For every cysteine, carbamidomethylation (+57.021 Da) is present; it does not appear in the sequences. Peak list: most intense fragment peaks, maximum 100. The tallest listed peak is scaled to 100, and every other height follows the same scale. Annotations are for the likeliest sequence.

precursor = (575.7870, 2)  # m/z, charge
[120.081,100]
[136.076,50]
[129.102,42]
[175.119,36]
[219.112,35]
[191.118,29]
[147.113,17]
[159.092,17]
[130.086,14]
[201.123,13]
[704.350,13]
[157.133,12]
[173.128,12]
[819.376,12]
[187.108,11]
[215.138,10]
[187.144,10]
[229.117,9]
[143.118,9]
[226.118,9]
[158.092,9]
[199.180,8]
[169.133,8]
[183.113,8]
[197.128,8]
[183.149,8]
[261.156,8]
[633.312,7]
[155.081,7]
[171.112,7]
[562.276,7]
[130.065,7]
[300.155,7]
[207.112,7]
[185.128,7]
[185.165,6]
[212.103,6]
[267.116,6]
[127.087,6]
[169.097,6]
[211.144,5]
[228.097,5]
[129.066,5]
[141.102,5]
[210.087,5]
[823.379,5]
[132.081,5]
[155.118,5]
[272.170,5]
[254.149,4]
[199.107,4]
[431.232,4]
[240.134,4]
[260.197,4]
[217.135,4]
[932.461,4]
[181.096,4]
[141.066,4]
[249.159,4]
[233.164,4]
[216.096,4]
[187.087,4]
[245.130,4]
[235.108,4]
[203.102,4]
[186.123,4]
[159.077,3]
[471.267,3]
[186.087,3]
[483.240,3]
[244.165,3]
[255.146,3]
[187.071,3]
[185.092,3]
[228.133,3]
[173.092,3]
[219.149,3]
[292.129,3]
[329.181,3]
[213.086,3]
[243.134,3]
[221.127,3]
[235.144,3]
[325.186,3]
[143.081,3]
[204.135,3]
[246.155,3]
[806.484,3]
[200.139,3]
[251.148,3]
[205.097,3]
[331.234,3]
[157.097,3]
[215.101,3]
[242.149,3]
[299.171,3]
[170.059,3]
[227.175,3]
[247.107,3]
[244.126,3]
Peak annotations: y1 (175.119) | y2 (246.155) | y4 (431.232) | y5 (562.276) | y6 (633.312) | y7 (704.350) | y8 (819.376) | y9 (932.461) | b2 (219.112) | y1-NH3 (158.092) | a2 (191.118) | int AID (300.155) | imm. F (120.081)
Top candidate: FAIDAAMNAAR
Posterior probability: 0.99
Molecular formula: C49H79N15O15S
Theoretical neutral mass: 1149.5601 Da
Precursor mass error: -0.5 ppm
Explained intensity: 33%
Backbone bonds with an ion: 8 of 10
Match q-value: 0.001
Order not shown by the fragments: F1-A2, N8-A9

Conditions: Bead-beating in TEAB/NaDOC/B-PER, TCA precipitation, urea, DTT/IAA, trypsin digestion, HLB SPE; nanoLC C18 150-min gradient on Q Exactive Plus, DDA top10 HCD. Recorded for this sample: organism: wastewater treatment plant microbial community; extract: total protein, tryptic peptides. Digestion protease: trypsin. Fragmentation was carried out by HCD, with Q Exactive Plus as the instrument.